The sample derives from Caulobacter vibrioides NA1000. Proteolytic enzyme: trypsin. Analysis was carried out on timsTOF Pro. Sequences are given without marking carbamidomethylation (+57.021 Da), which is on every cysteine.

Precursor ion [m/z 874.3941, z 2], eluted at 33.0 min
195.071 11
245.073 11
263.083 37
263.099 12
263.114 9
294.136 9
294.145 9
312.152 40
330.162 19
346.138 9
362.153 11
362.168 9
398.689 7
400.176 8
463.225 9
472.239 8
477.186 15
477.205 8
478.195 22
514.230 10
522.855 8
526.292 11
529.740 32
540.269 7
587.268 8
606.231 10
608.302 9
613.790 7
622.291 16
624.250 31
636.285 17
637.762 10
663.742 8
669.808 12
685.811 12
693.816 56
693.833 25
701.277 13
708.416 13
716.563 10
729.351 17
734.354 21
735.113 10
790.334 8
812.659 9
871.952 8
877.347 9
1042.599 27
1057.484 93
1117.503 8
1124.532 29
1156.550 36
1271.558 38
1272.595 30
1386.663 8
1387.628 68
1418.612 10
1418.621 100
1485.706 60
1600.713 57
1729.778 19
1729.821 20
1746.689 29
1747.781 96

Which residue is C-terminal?
The residue is glutamate (E).

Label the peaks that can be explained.
263.08 y2 +DE
362.15 y3 +V
477.19 y4 +D
624.25 y5 +F
1418.62 y12
330.16 b3 +ETV
526.29 b5 +PV
1124.53 b10
693.82 b12^2+ +FD
1485.71 b13 +V
1600.71 b14 +D
245.07 y2-H2O
606.23 y5-H2O
312.15 b3-H2O
472.24 b9-H2O^2+
734.35 b13-H2O^2+
1747.78 p
362.17 int. FDV

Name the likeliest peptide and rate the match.
ETVPVNHSPYFDVDE [very strong, 99%]

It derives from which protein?
N-acyl-L-amino acid amidohydrolase (CCNA_02540, A0A0H3C9C6), residues 397 to 411.

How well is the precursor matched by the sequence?
From the calculated m/z, 874.3941, an error of 0.0 ppm follows.

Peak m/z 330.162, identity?
The signal at m/z 330.162 corresponds to b3, namely the first 3 residues (ETV), charge 1+.

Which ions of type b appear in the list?
b3, b5, b10, b12, b13 and b14.